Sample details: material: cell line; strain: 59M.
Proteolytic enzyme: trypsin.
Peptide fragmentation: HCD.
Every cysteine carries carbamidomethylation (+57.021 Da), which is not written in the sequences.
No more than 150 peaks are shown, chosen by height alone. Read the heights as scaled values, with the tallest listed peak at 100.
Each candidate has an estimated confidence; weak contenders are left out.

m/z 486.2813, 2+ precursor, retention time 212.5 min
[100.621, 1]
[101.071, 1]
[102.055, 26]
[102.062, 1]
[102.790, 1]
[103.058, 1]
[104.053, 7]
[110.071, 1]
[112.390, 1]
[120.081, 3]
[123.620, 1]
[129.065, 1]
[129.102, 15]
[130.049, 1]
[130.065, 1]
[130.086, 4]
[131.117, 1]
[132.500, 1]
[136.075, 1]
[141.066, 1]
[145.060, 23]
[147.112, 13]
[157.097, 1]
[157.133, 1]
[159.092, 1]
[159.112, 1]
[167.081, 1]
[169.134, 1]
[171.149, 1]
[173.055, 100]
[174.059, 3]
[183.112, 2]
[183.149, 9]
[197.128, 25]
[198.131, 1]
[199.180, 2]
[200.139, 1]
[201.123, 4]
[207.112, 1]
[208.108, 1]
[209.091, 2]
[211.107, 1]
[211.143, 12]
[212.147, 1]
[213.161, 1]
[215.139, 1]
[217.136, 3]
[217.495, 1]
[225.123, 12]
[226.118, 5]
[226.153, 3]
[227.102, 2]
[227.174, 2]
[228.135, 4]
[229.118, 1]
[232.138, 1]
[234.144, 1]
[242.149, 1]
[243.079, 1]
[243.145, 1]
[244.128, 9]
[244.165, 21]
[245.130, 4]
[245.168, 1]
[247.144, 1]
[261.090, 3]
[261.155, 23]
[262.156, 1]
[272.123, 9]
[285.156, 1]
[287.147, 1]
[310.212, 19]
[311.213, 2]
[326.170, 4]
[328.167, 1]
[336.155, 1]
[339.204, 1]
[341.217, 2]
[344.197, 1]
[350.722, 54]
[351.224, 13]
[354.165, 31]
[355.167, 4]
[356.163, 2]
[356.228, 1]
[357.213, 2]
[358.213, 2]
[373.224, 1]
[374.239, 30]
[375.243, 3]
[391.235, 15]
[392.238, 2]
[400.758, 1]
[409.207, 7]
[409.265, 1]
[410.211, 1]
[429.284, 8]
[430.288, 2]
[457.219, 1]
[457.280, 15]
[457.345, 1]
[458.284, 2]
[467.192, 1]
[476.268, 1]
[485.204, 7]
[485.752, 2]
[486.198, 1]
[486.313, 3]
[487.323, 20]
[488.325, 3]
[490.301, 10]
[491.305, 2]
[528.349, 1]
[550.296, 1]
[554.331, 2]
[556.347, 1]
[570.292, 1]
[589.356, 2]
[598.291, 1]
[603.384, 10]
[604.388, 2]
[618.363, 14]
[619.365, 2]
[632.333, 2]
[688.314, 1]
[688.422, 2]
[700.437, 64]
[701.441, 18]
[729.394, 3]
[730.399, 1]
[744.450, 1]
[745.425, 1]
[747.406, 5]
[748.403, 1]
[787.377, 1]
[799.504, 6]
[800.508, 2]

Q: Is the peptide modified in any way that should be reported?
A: Yes. To report: carbamylation on the N-terminus.

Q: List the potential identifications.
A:
1. (carb)-EVPLVFPK | 0.99

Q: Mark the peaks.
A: 102.055 -> imm E, 103.058 -> imm E isotope, 120.081 -> imm F, 129.102 -> y1-H2O, 130.086 -> y1-NH3, 145.060 -> a1, 147.112 -> y1, 169.134 -> int VP-CO, 173.055 -> b1, 174.059 -> b1 isotope, 183.149 -> int PL-CO, 197.128 -> int VP, 198.131 -> int VP isotope, 211.143 -> int PL, 212.147 -> int PL isotope, 213.161 -> int LV, 226.153 -> y2-H2O, 244.128 -> a2, 244.165 -> y2, 245.130 -> int FP, 245.168 -> y2 isotope, 247.144 -> int VF, 272.123 -> b2, 310.212 -> int VPL, 311.213 -> int VPL isotope, 344.197 -> int VFP, 350.722 -> y6²⁺, 351.224 -> y6²⁺ isotope, 373.224 -> y3-H2O, 391.235 -> y3, 392.238 -> y3 isotope, 457.280 -> int PLVF, 458.284 -> int PLVF isotope, 490.301 -> y4, 491.305 -> y4 isotope, 554.331 -> int PLVFP, 603.384 -> y5, 604.388 -> y5 isotope, 700.437 -> y6, 701.441 -> y6 isotope, 799.504 -> y7, 800.508 -> y7 isotope

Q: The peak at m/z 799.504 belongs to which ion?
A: The ion at m/z 799.504 is y7, corresponding to the last 7 residues (VPLVFPK), charge 1+.

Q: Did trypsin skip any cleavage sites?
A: No, none.

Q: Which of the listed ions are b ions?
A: b1 and b2.

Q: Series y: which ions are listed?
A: y1, y2, y3, y4, y5, y6 and y7.